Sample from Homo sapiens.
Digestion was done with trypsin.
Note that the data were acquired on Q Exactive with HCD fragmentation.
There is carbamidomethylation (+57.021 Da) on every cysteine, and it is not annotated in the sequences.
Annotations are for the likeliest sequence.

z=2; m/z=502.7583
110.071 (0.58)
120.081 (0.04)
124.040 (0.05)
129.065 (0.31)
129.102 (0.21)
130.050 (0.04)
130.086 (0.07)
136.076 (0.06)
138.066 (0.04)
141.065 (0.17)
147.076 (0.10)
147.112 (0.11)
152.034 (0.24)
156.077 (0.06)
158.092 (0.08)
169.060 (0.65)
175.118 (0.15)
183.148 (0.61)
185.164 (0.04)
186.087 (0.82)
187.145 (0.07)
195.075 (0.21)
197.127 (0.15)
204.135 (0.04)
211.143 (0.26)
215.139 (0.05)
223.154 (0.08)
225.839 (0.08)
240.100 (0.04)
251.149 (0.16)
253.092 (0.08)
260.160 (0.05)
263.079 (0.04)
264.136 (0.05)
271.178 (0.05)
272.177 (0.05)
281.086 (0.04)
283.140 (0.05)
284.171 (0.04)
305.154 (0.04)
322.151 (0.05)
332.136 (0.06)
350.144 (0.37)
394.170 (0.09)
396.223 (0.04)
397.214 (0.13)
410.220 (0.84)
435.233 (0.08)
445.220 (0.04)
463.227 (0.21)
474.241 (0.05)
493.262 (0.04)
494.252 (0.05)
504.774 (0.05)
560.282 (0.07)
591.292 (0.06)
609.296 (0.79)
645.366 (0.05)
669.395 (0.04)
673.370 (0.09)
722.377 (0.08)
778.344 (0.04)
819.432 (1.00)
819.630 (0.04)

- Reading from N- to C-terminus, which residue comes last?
  Glutamine, written Q.

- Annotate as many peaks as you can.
  110.071 imm. H, 129.065 y1-H2O, 130.050 y1-NH3, 147.076 y1, 158.092 a2, 169.060 b2-NH3, 183.148 int. PL-CO, 186.087 b2, 211.143 int. PL, 223.154 int. HL-CO, 251.149 int. HL, 253.092 int. DH, 260.160 y2, 283.140 b3, 305.154 y5^2, 350.144 int. PDH, 396.223 b4, 397.214 y3, 410.220 y7^2, 463.227 int. LPDH, 494.252 p-NH3^2, 560.282 int. PLPDH, 609.296 y5, 722.377 y6, 819.432 y7

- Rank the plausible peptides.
  GQPLPDHLQ (99%)